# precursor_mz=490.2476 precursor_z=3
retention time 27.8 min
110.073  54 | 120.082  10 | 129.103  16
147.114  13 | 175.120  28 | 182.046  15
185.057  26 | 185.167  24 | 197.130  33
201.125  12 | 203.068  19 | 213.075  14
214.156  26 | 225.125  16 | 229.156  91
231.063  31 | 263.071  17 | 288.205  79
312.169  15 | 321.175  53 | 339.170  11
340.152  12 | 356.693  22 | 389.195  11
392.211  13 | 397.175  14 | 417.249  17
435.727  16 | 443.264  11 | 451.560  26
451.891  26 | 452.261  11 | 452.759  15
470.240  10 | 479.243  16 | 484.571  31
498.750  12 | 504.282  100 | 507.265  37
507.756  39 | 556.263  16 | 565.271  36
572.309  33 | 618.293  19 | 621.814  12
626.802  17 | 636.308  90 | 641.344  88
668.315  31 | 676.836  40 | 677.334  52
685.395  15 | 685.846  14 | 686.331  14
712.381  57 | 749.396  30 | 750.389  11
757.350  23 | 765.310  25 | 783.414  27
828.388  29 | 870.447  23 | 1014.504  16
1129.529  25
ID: [Acetyl]-GQLNGSSAAHSEIR
Estimated confidence: 99%
Modified residues: acetylation on the N-terminus; Formula: C59H97N21O23; Calculated mass: 1467.7066 Da; Mass error: +9.8 ppm; Source protein: Protein FAM118B (FAM118B, Q9BPY3); Protein positions: 334-347; Species: Homo sapiens; Residues the ladder does not order: G1-N4
Ions assigned: 504.28 [y4]; 641.34 [y5]; 288.21 [y2]; 712.38 [y6]; 110.07 [Imm-H]; 321.18 [y5²⁺]; 677.33 [y13-NH3²⁺ iso1]; 676.84 [y13-NH3²⁺]; 507.76 [y10²⁺]; 484.57 [parent-NH3³⁺]; 668.32 [b7-H2O]; 828.39 [b9]; 175.12 [y1]; 783.41 [y7]; 757.35 [b8]; 870.45 [y8]; 356.69 [y6²⁺]; 417.25 [y3]; 1014.50 [y10]; 479.24 [y9²⁺]; 435.73 [y8²⁺]; 556.26 [y11-NH3²⁺]; 312.17 [y5-H2O²⁺]; 392.21 [y7²⁺]; 498.75 [y10-H2O²⁺]; 470.24 [y9-H2O²⁺]

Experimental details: The sample was prepared from Homo sapiens. Acquired with HCD fragmentation.